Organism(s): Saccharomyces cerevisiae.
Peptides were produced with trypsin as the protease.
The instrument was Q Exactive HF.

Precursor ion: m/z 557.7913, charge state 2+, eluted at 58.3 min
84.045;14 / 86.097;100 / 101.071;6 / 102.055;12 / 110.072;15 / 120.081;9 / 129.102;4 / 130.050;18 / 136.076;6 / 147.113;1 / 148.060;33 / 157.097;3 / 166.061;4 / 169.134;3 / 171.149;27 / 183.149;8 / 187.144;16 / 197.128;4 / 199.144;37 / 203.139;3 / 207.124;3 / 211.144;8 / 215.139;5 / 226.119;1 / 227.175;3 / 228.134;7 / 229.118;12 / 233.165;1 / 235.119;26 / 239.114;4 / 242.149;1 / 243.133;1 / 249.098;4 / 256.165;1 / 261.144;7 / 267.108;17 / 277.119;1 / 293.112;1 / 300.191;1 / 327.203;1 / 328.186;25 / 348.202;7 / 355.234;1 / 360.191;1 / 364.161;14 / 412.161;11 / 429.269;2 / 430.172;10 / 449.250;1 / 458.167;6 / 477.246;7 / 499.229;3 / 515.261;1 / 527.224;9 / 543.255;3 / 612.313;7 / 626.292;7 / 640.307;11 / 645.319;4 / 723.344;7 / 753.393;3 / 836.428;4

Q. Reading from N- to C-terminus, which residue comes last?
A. The residue is glutamate (E).

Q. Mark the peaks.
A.
148.060 → y1
261.144 → y2
211.144 → b2
348.202 → b3
477.246 → b4
640.307 → b5
753.393 → b6
130.050 → y1-18
243.133 → y2-18
836.428 → b7-18
183.149 → a2
449.250 → a4
612.313 → a5
364.161 → internal PHE
412.161 → internal HEY-18
430.172 → internal HEY
527.224 → internal PHEY
543.255 → internal HEYI
84.045 → E-18 immonium
86.097 → L/I immonium
102.055 → E immonium
110.072 → H immonium
136.076 → Y immonium

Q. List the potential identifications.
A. IPHEYITIE - 99%